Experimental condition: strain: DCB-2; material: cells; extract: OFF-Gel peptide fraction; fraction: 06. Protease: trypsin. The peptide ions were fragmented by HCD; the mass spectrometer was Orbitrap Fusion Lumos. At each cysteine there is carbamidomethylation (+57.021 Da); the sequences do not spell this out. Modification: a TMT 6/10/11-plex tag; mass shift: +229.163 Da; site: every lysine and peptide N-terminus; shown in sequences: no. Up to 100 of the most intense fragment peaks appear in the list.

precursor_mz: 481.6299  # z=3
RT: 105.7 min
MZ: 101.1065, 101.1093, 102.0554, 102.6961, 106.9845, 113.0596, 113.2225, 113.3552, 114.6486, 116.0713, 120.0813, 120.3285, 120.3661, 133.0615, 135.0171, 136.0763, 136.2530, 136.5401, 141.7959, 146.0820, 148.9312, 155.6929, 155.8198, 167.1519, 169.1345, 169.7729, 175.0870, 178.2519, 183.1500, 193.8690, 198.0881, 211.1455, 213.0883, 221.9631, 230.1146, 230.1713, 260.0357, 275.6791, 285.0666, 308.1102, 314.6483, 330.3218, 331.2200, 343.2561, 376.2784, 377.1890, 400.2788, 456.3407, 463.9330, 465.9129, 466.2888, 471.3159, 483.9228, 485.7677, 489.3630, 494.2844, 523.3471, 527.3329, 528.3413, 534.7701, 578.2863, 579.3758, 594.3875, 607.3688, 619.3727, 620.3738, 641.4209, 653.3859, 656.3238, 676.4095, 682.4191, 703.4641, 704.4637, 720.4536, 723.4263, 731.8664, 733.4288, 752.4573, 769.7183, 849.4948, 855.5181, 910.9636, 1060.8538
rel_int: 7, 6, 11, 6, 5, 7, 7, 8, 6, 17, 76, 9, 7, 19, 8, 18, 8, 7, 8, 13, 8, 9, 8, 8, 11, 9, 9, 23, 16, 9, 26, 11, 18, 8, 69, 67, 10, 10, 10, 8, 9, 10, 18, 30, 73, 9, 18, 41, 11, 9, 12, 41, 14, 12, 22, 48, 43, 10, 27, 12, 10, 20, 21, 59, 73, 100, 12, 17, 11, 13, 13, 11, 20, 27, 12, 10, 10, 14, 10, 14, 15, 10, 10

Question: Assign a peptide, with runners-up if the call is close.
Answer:
#1 TYILEAFK: 99%

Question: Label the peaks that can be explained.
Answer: E immonium (102.0554); F immonium (120.0813); Y immonium (136.0763); tag ion (230.1713); b1 (331.2200); y1 (376.2784); a2 (466.2888); b2 (494.2844); y2 (523.3471); a3 (579.3758); y3 (594.3875); b3 (607.3688); b4 (720.4536); y4 (723.4263); b5 (849.4948)